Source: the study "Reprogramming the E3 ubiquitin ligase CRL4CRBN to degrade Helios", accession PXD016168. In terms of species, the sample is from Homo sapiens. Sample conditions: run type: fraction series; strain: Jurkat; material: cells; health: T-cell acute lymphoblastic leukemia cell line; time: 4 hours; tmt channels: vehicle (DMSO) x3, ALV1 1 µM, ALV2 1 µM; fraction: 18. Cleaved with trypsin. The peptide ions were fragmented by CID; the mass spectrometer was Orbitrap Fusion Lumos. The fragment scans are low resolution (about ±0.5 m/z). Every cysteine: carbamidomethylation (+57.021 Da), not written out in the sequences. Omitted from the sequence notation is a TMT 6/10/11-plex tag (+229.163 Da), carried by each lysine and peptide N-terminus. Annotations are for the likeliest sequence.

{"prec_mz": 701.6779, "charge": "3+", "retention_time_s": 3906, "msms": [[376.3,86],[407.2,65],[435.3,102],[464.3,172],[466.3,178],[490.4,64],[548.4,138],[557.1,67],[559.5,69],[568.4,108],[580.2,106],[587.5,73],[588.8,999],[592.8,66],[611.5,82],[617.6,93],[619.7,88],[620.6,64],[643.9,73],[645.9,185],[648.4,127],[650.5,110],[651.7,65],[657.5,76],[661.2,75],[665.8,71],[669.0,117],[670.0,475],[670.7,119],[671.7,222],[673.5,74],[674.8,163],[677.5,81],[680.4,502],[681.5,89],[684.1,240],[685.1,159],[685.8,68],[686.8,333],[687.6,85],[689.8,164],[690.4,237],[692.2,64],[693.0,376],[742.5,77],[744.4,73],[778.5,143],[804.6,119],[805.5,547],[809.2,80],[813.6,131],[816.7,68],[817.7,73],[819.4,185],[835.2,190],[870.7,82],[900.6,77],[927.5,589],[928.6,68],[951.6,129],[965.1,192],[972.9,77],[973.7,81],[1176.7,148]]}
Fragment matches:
m/z 435.3: y(3) +MER
m/z 548.4: y(4) +L
m/z 804.6: y(6) +QQ
m/z 951.6: y(7) +M[Oxidation]
m/z 1176.7: y(9) +PQ
m/z 588.8: y(9)++
m/z 645.9: y(10)++ +N
m/z 611.5: b(3) +HMI
m/z 742.5: b(4) +M
m/z 813.6: b(5) +A
m/z 927.5: b(6) +N
m/z 464.3: b(6)++
m/z 650.5: b(9)++ +PQM[Oxidation]
m/z 778.5: b(11)++ +QQ
m/z 835.2: b(12)++ +L
m/z 900.6: b(13)++ +M
m/z 965.1: b(14)++ +E
m/z 928.6: b(6) M+1
Likeliest peptide: HMIMANPQM[Oxidation]QQLMER - 0.99
Elemental formula: C84[13C]4H148N25[15N]O25S4 | Calculated mass: 2102.0096 Da | Precursor mass error: +1.1 ppm | Bonds covered: 10 of 14 | Protein: Ubiquilin-4 (UBQLN4, Q9NRR5) | Residues: 217-231 | Precursor neutral mass: 2102.012 Da